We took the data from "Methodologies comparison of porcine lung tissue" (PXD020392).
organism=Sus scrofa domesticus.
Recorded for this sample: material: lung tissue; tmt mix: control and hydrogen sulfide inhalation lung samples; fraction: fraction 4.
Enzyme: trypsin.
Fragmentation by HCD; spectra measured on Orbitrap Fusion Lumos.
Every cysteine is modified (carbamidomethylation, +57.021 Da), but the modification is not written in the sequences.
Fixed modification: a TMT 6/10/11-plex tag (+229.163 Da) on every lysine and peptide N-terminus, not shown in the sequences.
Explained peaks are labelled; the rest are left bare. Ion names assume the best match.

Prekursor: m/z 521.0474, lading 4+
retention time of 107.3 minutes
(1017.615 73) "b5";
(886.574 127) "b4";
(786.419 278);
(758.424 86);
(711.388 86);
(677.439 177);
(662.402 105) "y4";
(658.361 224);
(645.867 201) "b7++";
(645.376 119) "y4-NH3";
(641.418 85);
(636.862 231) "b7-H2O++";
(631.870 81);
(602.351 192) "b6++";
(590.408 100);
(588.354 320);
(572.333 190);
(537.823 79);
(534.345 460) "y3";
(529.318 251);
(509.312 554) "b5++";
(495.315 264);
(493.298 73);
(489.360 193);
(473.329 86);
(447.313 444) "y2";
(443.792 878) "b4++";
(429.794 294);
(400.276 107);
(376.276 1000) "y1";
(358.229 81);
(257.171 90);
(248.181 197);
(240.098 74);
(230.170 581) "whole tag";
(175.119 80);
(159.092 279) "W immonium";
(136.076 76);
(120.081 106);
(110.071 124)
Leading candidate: KLGEMWSEQSAK 99%
Mods: only the fixed ones | Theoretical neutral mass: 2080.1595 Da | Intensity explained: 58% | Backbone bonds with an ion: 8 of 11 | Precursor neutral mass: 2080.160 Da | Residues the ladder does not order: K1-E4